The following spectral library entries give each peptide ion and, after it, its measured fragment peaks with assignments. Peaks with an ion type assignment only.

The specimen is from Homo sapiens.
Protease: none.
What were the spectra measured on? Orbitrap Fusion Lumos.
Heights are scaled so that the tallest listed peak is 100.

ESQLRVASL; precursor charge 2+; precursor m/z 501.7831
1. 102.055(6.4) a1
2. 132.102(49.4) y1
3. 143.118(5.6) VA-CO internal
4. 159.076(11.8) AS internal
5. 171.112(5.8) VA internal
6. 189.086(9.8) a2
7. 199.071(15.3) b2-H2O
8. 201.123(26.2) y2-H2O
9. 216.098(11.4) SQ internal
10. 217.082(12.1) b2
11. 219.134(100.0) y2
12. 272.160(8.1) y3-H2O
13. 327.129(25.9) b3-H2O
14. 348.195(9.4) b6-H2O++
15. 383.712(7.1) b7-H2O++
16. 427.230(6.8) b8-H2O++
17. 440.213(5.3) b4-H2O
18. 527.327(9.1) y5-H2O
19. 545.341(52.8) y5
20. 596.313(81.0) b5-H2O
21. 614.325(17.0) b5
22. 658.425(55.5) y6
23. 695.383(46.4) b6-H2O
24. 713.399(7.6) b6
25. 756.435(14.0) a7
26. 766.418(98.9) b7-H2O
27. 768.474(11.2) y7-H2O
28. 769.458(4.7) y7-NH3
29. 784.429(71.7) b7
30. 786.483(49.1) y7
31. 853.448(70.3) b8-H2O
32. 871.462(38.4) b8
33. 873.511(22.3) y8
Probability: 0.99

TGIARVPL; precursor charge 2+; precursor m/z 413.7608
1. 131.081(5.9) a2
2. 141.065(1.9) b2-H2O
3. 143.117(4.0) GI-CO internal
4. 157.133(1.4) IA-CO internal
5. 159.076(13.9) b2
6. 171.113(1.5) GI internal
7. 185.127(1.5) IA internal
8. 228.145(2.5) AR internal
9. 229.154(23.3) y2
10. 299.687(1.4) b6++
11. 327.213(2.6) ARV internal
12. 334.725(3.2) y6++
13. 348.214(1.6) b7++
14. 398.249(2.5) GIAR internal
15. 404.756(1.6) precursor-H2O++
16. 440.296(3.8) IARV internal
17. 484.324(7.9) y4
18. 499.297(16.3) b5
19. 555.360(100.0) y5
20. 570.371(11.9) a6
21. 598.366(19.9) b6
22. 668.443(41.2) y6
23. 725.465(60.0) y7
Probability: 0.99

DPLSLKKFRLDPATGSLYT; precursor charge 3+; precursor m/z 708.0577
1. 120.065(6.8) y1
2. 120.080(1.9) imm(F)
3. 136.076(31.5) imm(Y)
4. 213.086(1.3) b2
5. 265.117(4.0) y2-H2O
6. 283.128(9.0) y2
7. 326.170(2.2) b3
8. 395.192(1.4) b4-H2O
9. 413.199(1.6) b4
10. 508.274(1.6) b5-H2O
11. 526.285(1.5) b5
12. 741.429(3.7) b13++
13. 782.941(1.5) b14-H2O++
14. 920.518(5.6) b17++
15. 1198.726(6.3) b10
16. 1313.757(11.2) b11
17. 1611.925(9.1) a15
18. 1639.907(8.2) b15
19. 1708.933(41.7) b16-H2O
20. 1726.944(47.0) b16
21. 1812.034(23.6) a17
22. 1822.011(26.7) b17-H2O
23. 1840.029(100.0) b17
24. 1989.100(6.9) y18-H2O
25. 2003.091(33.5) b18
Probability: 0.99